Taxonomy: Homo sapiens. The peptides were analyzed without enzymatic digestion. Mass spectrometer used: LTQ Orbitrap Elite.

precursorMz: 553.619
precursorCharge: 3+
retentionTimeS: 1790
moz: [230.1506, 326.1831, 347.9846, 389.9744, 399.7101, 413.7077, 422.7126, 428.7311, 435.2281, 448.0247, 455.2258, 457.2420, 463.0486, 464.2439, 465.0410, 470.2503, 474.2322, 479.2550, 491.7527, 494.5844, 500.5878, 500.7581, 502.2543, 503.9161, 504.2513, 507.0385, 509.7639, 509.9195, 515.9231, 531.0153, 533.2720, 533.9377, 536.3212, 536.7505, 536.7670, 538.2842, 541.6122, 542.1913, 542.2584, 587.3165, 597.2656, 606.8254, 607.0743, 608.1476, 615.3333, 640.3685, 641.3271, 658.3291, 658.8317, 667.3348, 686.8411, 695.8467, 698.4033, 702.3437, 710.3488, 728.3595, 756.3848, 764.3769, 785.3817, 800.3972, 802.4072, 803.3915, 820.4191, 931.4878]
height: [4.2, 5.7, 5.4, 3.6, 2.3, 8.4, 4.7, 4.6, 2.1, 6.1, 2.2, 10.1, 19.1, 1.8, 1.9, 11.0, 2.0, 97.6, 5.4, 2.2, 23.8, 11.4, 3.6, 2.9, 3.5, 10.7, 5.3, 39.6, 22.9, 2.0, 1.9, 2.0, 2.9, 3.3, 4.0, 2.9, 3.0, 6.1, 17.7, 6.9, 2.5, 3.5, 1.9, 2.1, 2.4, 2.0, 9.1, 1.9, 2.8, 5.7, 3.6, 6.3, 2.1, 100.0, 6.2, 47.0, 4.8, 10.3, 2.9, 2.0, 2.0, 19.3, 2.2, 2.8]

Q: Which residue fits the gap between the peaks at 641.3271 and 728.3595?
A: A gap of 87.0324 fits serine (S), residue mass 87.0320.

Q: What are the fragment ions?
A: {"y(3)": 326.1831, "y(4)": 455.2258, "y(5)": 542.2584, "y(6)": 641.3271, "y(7)": 728.3595, "y(8) 2+": 428.7311, "y(9) 2+": 479.2550, "y(10) 2+": 536.7670, "b(4)": 474.2322, "b(5)": 587.3165, "b(6)": 702.3437, "b(7)": 803.3915, "b(8)": 931.4878, "b(9) 2+": 509.7639, "b(12) 2+": 667.3348, "b(13) 2+": 695.8467, "b(14) 2+": 764.3769, "y(7)-H2O": 710.3488, "y(9)-H2O 2+": 470.2503, "b(7)-H2O": 785.3817, "b(8)-H2O 2+": 457.2420, "b(9)-H2O 2+": 500.7581, "b(12)-H2O 2+": 658.3291, "b(13)-H2O 2+": 686.8411, "internal TK": 230.1506, "b(12)-H2O 2+ iso1": 658.8317}

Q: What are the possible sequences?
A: RETSLDTKSVSEGHL (secure, 99%)

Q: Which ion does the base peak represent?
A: m/z 702.3437 is b(6): the first 6 residues (RETSLD), charge 1+.

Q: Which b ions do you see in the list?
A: b4, b5, b6, b7, b8, b9, b12, b13 and b14.

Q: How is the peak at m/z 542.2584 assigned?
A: That's y(5) at m/z 542.2584, in other words the last 5 residues (SEGHL), charge 1+.

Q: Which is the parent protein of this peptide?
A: Glial fibrillary acidic protein (GFAP, P14136), residues 390 to 404.